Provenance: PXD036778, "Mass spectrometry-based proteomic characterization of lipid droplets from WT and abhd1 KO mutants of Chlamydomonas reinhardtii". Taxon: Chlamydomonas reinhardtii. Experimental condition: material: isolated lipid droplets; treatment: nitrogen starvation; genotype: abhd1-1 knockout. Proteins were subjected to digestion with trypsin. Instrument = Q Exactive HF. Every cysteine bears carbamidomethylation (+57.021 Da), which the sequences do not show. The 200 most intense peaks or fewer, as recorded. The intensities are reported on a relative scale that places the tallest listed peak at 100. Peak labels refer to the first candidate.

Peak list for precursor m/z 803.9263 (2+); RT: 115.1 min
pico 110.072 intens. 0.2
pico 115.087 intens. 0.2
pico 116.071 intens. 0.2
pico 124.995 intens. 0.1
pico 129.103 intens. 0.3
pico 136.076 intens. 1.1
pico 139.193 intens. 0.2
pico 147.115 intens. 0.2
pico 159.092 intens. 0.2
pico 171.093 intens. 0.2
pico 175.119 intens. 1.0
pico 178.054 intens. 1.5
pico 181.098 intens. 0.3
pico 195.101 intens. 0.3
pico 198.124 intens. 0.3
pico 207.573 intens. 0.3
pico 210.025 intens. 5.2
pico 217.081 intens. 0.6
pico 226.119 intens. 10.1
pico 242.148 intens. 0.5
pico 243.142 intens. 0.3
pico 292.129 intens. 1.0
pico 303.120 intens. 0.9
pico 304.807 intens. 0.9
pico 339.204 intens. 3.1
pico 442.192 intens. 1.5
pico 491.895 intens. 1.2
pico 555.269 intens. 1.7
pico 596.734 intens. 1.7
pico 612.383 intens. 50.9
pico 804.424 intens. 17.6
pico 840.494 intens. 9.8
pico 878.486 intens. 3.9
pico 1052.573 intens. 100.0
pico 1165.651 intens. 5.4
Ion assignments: 175.119 = y1; 198.124 = internal-PQ-CO; 217.081 = b2; 226.119 = internal-PQ; 242.148 = internal-QL; 339.204 = internal-PQL; 442.192 = b4; 555.269 = b5; 612.383 = y5; 840.494 = y7; 1052.573 = y9; 1165.651 = y10
Likeliest peptide: DTPQLPDLDPQLVR
Certainty: 0.90
Modified residues: none; Calculated mass: 1605.8362 Da; Organism: Chlamydomonas reinhardtii; Measured neutral mass: 1605.838 Da; Order not shown by the fragments: D1-T2, P3-Q4, P6-D7, L8-D9, P10-V13